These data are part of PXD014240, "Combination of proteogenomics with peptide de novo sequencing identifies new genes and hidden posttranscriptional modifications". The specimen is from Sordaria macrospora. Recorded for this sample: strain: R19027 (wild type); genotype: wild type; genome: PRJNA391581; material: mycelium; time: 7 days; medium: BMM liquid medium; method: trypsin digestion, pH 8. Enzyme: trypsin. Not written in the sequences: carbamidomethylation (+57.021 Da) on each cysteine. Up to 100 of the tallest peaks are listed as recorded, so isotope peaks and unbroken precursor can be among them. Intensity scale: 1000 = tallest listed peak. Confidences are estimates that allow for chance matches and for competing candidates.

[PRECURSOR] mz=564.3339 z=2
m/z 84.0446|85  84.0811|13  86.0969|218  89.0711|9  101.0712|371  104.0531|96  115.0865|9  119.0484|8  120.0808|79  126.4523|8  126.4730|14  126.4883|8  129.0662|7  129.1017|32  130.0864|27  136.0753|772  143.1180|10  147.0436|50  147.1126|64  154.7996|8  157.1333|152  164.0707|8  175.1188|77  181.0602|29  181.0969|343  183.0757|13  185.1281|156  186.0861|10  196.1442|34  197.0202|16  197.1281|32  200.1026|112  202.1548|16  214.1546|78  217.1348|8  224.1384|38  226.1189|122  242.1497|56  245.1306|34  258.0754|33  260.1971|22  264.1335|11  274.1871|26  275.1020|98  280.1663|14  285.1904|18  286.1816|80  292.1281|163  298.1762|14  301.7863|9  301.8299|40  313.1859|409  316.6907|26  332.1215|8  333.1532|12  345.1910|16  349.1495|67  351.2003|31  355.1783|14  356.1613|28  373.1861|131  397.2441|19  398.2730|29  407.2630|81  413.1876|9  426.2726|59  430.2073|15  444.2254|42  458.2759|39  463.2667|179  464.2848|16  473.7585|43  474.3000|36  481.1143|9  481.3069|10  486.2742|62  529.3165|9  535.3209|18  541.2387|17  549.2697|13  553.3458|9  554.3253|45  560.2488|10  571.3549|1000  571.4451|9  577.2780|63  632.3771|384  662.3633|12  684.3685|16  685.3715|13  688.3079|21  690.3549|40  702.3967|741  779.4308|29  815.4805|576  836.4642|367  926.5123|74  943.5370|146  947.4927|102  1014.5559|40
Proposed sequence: LAQIMPSLVR, probability 99%
Modifications: none | Elemental formula: C50H90N14O13S | Share of listed intensity explained: 60% | Source protein: Uncharacterized protein (SMACR_00141, A0A8S8ZJ23) | Protein positions: 56-65 | Taxon: Sordaria macrospora | Observed mass: 1126.653 Da
Peak labels:
- y1, 175.1188
- y2, 274.1871
- y4, 474.3000
- y5, 571.3549
- y5++, 286.1816
- y6, 702.3967
- y7, 815.4805
- y8, 943.5370
- b2, 185.1281
- b3, 313.1859
- b4, 426.2726
- y5-H2O, 553.3458
- y5-NH3, 554.3253
- y8-NH3, 926.5123
- y8-H2O++, 463.2667
- b8-H2O, 836.4642
- a2, 157.1333
- a3, 285.1904
- a4, 398.2730
- int. AQ, 200.1026
- int. QI-CO, 214.1546
- int. IM-CO, 217.1348
- int. QI, 242.1497
- int. IM, 245.1306
- int. PSL-H2O, 280.1663
- int. PSL, 298.1762
- int. PSLV, 397.2441
- int. AQIM, 444.2254
- imm. Q-NH3, 84.0446
- imm. L/I, 86.0969
- imm. Q, 101.0712
- imm. M, 104.0531
Probably mixed in: YQGFPQFIK, 2+, precursor 564.30. Ions: y1 147.1126, y2 260.1971, b2 292.1281, b3 349.1495, y3 407.2630, y4 535.3209, y5 632.3771